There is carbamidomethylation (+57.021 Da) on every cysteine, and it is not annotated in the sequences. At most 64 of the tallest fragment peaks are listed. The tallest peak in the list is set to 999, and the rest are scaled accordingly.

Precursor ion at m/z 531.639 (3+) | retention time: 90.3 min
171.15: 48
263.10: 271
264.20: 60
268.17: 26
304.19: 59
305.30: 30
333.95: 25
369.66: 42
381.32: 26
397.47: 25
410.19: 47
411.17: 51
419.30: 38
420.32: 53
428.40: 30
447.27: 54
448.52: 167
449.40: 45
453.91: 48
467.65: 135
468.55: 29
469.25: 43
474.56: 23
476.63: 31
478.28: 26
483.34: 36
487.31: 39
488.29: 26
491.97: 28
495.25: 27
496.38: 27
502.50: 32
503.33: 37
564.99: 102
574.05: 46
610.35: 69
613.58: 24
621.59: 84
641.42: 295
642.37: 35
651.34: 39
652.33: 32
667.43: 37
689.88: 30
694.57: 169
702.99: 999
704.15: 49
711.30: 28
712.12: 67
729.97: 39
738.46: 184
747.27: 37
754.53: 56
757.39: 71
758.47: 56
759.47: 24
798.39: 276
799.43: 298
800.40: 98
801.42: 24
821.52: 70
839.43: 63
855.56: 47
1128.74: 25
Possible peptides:
#1 VAYLYQTLNPGLLK	99%
Molecular formula: C76H121N17O20
Monoisotopic mass: 1591.8974 Da
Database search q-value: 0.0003
Taxon: Mesomycoplasma hyopneumoniae
Observed mass: 1591.895 Da
Stretches of unproven order: V1-A2, Y3-L4, N9-L12, L13-K14
What each peak is:
171.15: 48 (b_2)
263.10: 271 (?)
264.20: 60 (?)
268.17: 26 (?)
304.19: 59 (?)
305.30: 30 (?)
333.95: 25 (?)
369.66: 42 (?)
381.32: 26 (?)
397.47: 25 (?)
410.19: 47 (?)
411.17: 51 (?)
419.30: 38 (?)
420.32: 53 (?)
428.40: 30 (y_8^2)
447.27: 54 (b_4)
448.52: 167 (?)
449.40: 45 (?)
453.91: 48 (?)
467.65: 135 (b_8-H2O^2)
468.55: 29 (?)
469.25: 43 (?)
474.56: 23 (?)
476.63: 31 (?)
478.28: 26 (?)
483.34: 36 (?)
487.31: 39 (?)
488.29: 26 (?)
491.97: 28 (?)
495.25: 27 (?)
496.38: 27 (?)
502.50: 32 (?)
503.33: 37 (?)
564.99: 102 (y_10-H2O^2)
574.05: 46 (?)
610.35: 69 (b_5)
613.58: 24 (?)
621.59: 84 (y_11-H2O^2)
641.42: 295 (y_6)
642.37: 35 (y_6+i)
651.34: 39 (?)
652.33: 32 (?)
667.43: 37 (b_12^2)
689.88: 30 (?)
694.57: 169 (?)
702.99: 999 (y_12-H2O^2)
704.15: 49 (?)
711.30: 28 (?)
712.12: 67 (y_12^2)
729.97: 39 (?)
738.46: 184 (b_6 or y_13-H2O^2)
747.27: 37 (?)
754.53: 56 (y_7)
757.39: 71 (?)
758.47: 56 (?)
759.47: 24 (?)
798.39: 276 (?)
799.43: 298 (?)
800.40: 98 (?)
801.42: 24 (?)
821.52: 70 (?)
839.43: 63 (b_7)
855.56: 47 (y_8)
1128.74: 25 (?)

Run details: Organisms in this study: Mesomycoplasma hyopneumoniae 232 and Mycoplasma feriruminatoris. Cleaved with trypsin. For these measurements the instrument was LTQ Orbitrap Velos and fragmentation was done by CID. The fragment scans are low resolution (about ±0.5 m/z).